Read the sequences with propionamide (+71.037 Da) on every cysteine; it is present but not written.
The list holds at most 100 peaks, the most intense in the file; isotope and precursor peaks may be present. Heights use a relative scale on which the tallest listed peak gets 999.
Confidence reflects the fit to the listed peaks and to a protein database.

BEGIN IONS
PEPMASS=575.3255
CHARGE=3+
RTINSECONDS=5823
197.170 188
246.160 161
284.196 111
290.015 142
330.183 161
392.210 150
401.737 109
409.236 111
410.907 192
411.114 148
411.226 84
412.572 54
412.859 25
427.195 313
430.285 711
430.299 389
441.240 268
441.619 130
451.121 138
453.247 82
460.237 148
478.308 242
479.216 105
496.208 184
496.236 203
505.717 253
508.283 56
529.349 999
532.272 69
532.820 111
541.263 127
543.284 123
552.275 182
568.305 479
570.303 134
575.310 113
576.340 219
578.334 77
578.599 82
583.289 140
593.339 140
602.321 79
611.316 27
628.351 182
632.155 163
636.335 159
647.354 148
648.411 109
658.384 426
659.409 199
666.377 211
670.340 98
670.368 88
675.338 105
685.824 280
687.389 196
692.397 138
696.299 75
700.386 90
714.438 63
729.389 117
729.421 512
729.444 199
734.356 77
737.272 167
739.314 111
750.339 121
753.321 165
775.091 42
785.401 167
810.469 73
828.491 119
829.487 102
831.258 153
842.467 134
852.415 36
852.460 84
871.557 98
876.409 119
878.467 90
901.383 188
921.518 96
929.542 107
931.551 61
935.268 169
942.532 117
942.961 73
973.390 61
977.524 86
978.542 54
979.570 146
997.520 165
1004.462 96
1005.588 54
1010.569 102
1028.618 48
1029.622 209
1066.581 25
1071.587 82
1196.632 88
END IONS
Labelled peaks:
m/z 246.160: y2+
m/z 430.285: y4+
m/z 529.349: y5+
m/z 658.384: y6+
m/z 729.421: y7+
m/z 828.491: y8+
m/z 929.542: y9+
m/z 1028.618: y10+
m/z 700.386: y13++
m/z 1066.581: b11+
m/z 810.469: y8-H2O+
m/z 878.467: b9-H2O+
m/z 977.524: b10-H2O+
m/z 284.196: internal-VLA
Assignment: GGLPLEEVTVAEVLAAR
Confidence: confident
Competing matches: none
Modifications: none; Theoretical neutral mass: 1722.9516 Da; Precursor error: +1.8 ppm; Backbone bonds with an ion: 9 of 16; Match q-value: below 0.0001; Protein: Arylsulfatase A (ARSA, P15289); Location: 98-114; Taxon: Homo sapiens; Measured neutral mass: 1722.955 Da; Stretches of unproven order: G1-P4, L5-E7, L14-A15, A16-R17

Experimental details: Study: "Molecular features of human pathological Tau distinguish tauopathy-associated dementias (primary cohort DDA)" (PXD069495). Taxon: Homo sapiens. Sample conditions: material: cerebral cortex; clinical group: Alzheimer disease; extract: sarkosyl-insoluble fraction. The proteins underwent trypsin digestion. Mass spectrometer used: timsTOF Pro.